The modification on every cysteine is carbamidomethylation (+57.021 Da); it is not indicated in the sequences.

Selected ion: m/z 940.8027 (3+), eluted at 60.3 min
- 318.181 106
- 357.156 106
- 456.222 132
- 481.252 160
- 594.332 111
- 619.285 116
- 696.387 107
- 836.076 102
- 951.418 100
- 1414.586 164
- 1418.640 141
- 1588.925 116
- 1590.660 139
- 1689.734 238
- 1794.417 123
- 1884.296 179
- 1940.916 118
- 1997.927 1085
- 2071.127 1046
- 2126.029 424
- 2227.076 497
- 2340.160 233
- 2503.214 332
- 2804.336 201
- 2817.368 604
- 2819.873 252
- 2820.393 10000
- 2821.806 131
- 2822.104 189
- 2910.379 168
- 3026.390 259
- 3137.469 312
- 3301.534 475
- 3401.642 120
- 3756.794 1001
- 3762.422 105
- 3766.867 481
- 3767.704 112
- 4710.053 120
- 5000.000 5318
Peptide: GFIYITKPPIYIHHDDVASCGFNR (90%)
Mods: only the fixed ones; Formula: C130H190N34O35S; Intensity explained: 51%; Bonds covered: 6 of 23; Order not fixed by the main ion series: G1-I3, P8-I12, H13-R24
Marked peaks:
318.18	b3
481.25	b4
594.33	b5
1414.59	y12
1997.93	y17
2126.03	y18
2227.08	y19
2340.16	y20
2503.21	y21
2820.39	p

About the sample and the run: Source organism: Adineta vaga. The sample: material: whole animal soluble protein extract. The protein sample was treated with trypsin for digestion. Spectra were acquired on timsTOF Pro.